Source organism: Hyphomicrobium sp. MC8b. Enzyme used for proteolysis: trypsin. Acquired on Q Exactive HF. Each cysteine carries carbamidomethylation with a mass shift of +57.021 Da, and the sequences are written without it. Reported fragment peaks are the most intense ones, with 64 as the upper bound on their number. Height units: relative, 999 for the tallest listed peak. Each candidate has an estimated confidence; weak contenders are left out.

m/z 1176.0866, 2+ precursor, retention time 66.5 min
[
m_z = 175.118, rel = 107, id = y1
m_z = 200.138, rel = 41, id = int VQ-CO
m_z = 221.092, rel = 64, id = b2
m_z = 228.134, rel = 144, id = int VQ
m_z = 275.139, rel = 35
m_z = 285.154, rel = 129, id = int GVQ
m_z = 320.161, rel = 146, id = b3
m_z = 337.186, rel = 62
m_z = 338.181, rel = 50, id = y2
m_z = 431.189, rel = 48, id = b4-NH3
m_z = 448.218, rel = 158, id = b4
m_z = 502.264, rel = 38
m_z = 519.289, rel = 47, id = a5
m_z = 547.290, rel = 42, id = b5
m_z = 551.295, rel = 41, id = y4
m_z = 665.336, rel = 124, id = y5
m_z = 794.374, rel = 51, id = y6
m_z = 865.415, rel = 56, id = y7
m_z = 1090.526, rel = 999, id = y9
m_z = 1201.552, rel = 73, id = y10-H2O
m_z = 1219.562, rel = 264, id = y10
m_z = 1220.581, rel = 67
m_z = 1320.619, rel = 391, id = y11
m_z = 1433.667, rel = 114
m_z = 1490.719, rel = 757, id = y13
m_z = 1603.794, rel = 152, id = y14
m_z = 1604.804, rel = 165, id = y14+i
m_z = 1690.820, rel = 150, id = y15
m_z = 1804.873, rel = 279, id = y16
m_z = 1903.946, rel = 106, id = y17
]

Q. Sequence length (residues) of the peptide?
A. The peptide has 21 residues.

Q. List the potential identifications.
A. YGVQVNSLGLTEPQAENNVYR
Chance of being right: 99%
Could also be: none found